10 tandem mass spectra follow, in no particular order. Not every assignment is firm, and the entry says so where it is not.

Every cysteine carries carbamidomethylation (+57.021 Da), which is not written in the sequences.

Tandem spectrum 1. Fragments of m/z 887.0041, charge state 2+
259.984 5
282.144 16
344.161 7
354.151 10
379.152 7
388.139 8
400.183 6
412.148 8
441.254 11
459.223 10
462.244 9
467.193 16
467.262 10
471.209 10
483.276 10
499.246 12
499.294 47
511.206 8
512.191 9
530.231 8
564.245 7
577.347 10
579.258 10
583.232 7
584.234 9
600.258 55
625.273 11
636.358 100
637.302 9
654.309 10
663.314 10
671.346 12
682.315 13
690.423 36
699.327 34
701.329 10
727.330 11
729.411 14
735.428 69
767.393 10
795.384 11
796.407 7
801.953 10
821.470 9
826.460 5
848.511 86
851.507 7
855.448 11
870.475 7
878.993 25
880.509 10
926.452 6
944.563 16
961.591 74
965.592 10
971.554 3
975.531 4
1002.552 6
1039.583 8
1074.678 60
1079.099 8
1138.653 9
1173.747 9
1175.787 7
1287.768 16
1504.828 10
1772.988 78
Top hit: (ac)-GTWRRLLLFGGVSLR (50%)
Neutral mass: 1771.994 Da
Assignments: 735.428 [y7]; 848.511 [y8]; 961.591 [y9]; 1074.678 [y10]; 944.563 [y9-NH3]

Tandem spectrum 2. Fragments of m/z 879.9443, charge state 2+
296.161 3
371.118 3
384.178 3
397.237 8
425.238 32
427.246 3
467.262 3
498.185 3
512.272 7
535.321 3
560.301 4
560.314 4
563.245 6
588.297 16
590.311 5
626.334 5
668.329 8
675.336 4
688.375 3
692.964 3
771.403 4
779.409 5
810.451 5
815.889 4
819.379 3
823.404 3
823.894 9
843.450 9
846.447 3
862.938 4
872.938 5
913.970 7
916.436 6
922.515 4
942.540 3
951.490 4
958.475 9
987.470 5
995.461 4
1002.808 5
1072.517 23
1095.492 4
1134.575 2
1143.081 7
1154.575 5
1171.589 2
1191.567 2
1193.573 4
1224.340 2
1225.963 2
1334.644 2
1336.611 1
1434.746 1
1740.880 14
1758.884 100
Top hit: not identified
Neutral mass: 1757.874 Da

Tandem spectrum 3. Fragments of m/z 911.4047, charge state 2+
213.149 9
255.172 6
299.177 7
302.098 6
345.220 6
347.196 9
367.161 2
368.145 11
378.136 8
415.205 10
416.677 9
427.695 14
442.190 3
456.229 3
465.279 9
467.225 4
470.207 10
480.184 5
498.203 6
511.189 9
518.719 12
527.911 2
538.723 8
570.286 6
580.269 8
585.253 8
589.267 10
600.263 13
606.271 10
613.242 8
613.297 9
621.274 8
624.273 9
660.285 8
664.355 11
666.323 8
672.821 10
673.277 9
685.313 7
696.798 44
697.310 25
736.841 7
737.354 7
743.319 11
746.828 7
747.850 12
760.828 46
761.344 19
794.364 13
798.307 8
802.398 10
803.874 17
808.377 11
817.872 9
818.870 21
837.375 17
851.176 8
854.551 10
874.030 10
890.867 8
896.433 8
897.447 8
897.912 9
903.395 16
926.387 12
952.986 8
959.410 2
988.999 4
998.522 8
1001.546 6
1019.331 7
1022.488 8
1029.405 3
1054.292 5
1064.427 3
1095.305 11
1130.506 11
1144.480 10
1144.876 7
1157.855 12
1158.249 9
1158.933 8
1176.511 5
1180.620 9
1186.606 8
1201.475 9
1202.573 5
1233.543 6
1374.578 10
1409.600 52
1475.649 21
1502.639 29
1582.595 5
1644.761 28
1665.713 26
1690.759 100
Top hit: unknown
Neutral mass: 1820.795 Da

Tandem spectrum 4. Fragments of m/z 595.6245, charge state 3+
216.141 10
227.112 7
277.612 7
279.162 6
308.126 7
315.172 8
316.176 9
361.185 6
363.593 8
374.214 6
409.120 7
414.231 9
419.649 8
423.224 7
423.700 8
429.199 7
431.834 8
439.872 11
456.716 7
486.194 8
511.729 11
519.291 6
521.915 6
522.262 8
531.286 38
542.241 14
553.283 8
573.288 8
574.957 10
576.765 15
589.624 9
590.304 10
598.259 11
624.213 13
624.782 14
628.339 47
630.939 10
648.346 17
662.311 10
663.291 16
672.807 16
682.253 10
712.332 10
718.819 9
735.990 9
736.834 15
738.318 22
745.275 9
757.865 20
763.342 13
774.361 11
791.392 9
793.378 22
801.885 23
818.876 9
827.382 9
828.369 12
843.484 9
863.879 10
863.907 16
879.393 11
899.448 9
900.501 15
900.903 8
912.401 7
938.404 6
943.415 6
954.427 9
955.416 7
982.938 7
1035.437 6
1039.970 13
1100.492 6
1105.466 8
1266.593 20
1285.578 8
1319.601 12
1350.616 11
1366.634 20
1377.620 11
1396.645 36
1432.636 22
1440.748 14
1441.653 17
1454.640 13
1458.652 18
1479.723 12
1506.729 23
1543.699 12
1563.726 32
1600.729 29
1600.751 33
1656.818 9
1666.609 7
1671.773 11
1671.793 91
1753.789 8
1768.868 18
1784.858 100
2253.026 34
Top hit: LQRTSSYSTDGEALEK (25%)
Neutral mass: 1783.852 Da
Assignments: 1543.699 [y14]; 1671.773 [y15]; 663.291 [b12^2]; 1396.645 [b13]; 628.339 [y6-H2O]; 827.382 [y15-H2O^2]; 589.624 [p-H2O^3]; 1784.858 [p]

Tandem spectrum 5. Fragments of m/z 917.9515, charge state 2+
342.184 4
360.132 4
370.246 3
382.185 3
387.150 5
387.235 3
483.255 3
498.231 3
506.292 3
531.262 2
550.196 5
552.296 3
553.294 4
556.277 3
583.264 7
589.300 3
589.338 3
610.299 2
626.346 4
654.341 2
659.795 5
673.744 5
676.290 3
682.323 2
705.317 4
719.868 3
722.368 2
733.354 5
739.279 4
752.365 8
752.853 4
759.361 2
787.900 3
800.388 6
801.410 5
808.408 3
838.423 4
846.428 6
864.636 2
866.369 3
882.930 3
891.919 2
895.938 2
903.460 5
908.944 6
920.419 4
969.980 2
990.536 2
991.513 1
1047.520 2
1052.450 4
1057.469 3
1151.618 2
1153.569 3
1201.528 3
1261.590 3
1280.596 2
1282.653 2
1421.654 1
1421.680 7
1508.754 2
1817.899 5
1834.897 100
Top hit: VSNLHMYSAVCADVIR (50%)
Neutral mass: 1833.888 Da
Assignments: 733.354 [y6]; 903.460 [y8]; 1153.569 [y10]; 1421.654 [y12]; 682.323 [b6]; 370.246 [y3-NH3]; 759.361 [y13-NH3^2]; 908.944 [p-H2O^2]

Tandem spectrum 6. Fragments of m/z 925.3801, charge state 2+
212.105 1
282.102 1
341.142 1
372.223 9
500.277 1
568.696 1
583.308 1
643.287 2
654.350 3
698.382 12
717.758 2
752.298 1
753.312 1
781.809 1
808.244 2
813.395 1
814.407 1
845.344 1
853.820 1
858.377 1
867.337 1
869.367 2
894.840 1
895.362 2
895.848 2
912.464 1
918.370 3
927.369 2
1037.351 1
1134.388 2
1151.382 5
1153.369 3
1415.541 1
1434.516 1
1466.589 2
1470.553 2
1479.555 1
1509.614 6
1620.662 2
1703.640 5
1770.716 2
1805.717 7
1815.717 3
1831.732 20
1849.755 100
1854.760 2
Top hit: no reliable match
Neutral mass: 1848.746 Da

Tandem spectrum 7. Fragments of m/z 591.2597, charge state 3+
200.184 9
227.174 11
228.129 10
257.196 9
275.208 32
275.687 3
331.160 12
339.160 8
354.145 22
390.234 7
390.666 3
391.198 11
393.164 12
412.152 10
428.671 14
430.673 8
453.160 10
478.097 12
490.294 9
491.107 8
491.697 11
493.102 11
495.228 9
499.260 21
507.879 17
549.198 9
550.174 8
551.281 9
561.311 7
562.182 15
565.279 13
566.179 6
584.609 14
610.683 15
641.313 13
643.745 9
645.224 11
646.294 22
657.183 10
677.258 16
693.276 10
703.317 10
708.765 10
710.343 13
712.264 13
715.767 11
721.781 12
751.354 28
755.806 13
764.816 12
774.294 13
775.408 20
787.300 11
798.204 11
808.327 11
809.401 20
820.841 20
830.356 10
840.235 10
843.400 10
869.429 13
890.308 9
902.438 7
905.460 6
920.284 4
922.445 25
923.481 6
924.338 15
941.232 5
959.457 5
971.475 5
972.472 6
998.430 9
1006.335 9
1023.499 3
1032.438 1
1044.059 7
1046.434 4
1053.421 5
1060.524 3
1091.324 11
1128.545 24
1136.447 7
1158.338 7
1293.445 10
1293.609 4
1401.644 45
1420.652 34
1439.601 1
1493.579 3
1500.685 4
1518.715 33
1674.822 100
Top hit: unidentified
Neutral mass: 1770.757 Da

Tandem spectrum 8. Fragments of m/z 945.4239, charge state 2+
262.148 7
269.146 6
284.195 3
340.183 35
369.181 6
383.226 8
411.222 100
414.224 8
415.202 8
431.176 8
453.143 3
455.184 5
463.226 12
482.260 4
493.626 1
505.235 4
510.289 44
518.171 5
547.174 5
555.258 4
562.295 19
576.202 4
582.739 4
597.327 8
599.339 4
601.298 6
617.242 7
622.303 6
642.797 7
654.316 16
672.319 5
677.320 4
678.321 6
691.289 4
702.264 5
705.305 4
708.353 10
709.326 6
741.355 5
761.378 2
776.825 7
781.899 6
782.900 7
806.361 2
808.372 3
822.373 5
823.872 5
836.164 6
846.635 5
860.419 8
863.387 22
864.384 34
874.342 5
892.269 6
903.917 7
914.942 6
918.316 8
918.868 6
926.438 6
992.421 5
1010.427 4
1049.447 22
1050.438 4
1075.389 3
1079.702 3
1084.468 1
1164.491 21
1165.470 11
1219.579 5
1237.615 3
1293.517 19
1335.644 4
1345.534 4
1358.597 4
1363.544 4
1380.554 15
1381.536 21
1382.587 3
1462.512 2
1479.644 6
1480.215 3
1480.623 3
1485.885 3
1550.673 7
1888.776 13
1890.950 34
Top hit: unknown
Neutral mass: 1888.833 Da

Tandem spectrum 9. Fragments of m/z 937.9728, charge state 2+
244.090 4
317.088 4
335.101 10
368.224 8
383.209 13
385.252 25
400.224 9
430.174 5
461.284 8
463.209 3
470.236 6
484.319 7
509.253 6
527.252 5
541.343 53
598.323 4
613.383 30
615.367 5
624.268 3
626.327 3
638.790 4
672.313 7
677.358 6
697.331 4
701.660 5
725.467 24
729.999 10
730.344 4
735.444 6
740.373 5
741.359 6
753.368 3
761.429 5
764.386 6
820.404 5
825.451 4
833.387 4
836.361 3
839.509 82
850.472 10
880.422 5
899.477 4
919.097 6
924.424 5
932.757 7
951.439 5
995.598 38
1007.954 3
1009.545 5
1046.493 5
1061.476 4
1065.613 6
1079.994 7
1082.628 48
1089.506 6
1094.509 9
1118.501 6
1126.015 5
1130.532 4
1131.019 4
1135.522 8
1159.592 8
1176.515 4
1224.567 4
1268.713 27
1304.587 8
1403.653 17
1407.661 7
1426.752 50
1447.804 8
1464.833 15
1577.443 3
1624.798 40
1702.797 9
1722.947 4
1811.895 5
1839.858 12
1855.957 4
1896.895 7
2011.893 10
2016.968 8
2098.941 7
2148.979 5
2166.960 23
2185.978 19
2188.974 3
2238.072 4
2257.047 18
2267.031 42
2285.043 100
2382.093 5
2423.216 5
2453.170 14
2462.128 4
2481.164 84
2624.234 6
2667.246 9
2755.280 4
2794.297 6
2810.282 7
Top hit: unidentified
Neutral mass: 1873.931 Da

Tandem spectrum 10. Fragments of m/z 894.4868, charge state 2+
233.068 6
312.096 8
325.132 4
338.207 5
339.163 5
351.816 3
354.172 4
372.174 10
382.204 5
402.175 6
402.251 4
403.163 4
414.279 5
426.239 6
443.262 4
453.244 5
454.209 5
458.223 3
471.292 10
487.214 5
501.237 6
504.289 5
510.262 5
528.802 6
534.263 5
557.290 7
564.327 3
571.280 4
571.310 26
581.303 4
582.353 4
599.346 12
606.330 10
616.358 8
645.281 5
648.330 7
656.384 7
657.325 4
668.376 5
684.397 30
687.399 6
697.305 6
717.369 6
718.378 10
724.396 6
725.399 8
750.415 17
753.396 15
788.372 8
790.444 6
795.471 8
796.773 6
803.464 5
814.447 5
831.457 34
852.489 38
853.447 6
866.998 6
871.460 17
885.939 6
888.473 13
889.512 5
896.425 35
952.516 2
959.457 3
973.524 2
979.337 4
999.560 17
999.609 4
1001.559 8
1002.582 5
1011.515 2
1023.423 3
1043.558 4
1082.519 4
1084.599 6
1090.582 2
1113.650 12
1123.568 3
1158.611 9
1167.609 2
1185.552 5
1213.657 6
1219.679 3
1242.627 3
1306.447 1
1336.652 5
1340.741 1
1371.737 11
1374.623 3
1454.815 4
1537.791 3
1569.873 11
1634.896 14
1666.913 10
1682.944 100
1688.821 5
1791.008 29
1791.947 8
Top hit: unidentified
Neutral mass: 1786.959 Da

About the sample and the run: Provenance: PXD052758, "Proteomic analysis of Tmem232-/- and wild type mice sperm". Organism: Mus musculus. Proteins were cut into peptides with trypsin. The instrument used was timsTOF Pro. Where isotope peaks gave a fragment's charge, it was converted to its singly charged m/z.